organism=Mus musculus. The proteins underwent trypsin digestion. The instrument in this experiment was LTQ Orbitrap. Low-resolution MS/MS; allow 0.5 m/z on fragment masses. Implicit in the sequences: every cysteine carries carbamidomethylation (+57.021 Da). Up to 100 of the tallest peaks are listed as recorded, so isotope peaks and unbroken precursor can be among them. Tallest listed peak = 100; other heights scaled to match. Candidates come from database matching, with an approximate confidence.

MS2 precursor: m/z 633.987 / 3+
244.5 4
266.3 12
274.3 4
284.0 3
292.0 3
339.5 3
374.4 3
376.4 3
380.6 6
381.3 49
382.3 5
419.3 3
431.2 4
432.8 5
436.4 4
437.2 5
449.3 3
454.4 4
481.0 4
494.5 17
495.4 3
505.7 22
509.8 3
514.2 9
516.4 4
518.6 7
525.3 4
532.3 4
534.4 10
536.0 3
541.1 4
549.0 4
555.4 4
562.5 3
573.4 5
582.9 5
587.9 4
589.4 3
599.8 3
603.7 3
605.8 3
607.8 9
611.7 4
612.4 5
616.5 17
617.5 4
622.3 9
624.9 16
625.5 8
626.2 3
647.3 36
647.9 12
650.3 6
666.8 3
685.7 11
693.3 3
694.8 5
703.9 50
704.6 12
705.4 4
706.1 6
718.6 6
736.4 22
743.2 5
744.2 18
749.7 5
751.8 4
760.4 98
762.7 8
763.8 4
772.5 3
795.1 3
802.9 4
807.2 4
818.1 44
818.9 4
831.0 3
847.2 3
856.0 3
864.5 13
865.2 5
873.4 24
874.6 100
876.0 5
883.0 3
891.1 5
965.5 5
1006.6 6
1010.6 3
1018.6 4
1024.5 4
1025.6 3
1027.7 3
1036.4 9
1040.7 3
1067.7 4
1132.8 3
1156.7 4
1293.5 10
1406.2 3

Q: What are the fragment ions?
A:
b14++	874.6
b12++	760.4
b11++	703.9
y3	381.3
b13++	818.1
b10++	647.3
b7	873.4
y8-H2O++ or y8-NH3++	505.7
y6	736.4
b6	744.2
y4	494.5
y7	864.5
y2	266.3
b10	1293.5
y8++	514.2
b8	1036.4
y7++	432.8
y3 isotope	382.3
y9	1156.7
y8	1027.7
y5-H2O	589.4
y4 isotope	495.4

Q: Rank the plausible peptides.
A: MQQQLDEYQELLDIK[Label:13C(6)]
Chance of being right: 99%

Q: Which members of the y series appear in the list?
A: y2, y3, y4, y6, y7, y8 and y9.

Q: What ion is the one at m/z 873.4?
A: You are looking at b7 at m/z 873.4, which corresponds to the first 7 residues (MQQQLDE), charge 1+.